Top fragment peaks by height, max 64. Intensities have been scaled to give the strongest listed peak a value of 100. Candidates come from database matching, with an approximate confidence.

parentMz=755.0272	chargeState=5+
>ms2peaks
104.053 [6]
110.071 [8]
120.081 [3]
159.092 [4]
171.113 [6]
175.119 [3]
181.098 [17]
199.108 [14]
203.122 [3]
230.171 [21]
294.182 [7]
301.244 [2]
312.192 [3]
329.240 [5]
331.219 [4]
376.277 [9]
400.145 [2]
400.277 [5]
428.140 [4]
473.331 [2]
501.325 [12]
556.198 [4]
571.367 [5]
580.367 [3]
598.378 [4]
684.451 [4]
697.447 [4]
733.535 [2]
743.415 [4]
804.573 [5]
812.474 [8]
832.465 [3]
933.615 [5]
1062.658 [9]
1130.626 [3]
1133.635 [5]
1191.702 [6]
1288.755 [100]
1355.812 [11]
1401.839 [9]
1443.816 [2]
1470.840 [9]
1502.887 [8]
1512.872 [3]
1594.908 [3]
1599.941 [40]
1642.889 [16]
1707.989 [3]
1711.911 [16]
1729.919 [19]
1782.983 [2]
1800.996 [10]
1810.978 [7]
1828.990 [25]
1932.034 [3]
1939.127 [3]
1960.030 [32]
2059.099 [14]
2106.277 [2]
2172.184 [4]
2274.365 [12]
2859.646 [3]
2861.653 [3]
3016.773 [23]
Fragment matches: 1288.755 y7 | 1599.941 y10 | 1960.030 b14 | 1828.990 b13 | 230.171 tag ion | 1729.919 b12 | 181.098 internal TP-H2O | 1711.911 b12-H2O | 1642.889 b11 | 199.108 internal TP | 2059.099 b15 | 501.325 b3 | 1355.812 b8 | 1800.996 a13 | 376.277 y1 | 1401.839 y8 | 1470.840 b9 | 1062.658 y5 | 1502.887 y9 | 812.474 b6 | 294.182 internal LPT-H2O | 1810.978 b13-H2O | 104.053 M immonium | 1191.702 y6 | 171.113 internal TP-CO | 329.240 b1 | 400.277 b2 | 804.573 y3 | 933.615 y4 | 2172.184 b16 | 159.092 W immonium | 598.378 b4 | 697.447 b5 | 1932.034 a14 | 312.192 internal LPT | 580.367 b4-H2O | 473.331 a3 | 301.244 a1 | 733.535 y2
Candidate peptides: {"[+229.1629]-VATPVDWK[+229.1629]DGDSVMVLPTIPEEEAK[+229.1629]K[+229.1629]": 0.99}
PTMs: a TMT 6/10/11-plex tag on the N-terminus, a TMT 6/10/11-plex tag on K8, a TMT 6/10/11-plex tag on K25 and a TMT 6/10/11-plex tag on K26
Formula: C159[13C]16H284N34[15N]4O50S
Theoretical neutral mass: 3770.0987 Da
Intensity explained: 81%
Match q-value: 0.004
Source protein: Peroxiredoxin-6 (PRDX6, P30041)
Location: 175-200
Protein's organism: Homo sapiens

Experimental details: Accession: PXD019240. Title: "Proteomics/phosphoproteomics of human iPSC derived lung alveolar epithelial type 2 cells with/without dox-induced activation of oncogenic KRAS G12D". Taxon: Homo sapiens. Conditions of this sample: strain: iPSC line with NKX2-1 GFP and SFTPC tdTomato reporters; material: iPSC-derived alveolar epithelial type 2 cells; genotype: doxycycline-inducible KRAS G12D in AAVS1; extract: whole proteome; tmt mix: doxycycline vs vehicle. The digest was prepared with trypsin. The peptides were measured on Q Exactive HF-X. The peak lists were processed by MaxQuant, which moves fragments of known charge to their 1+ m/z.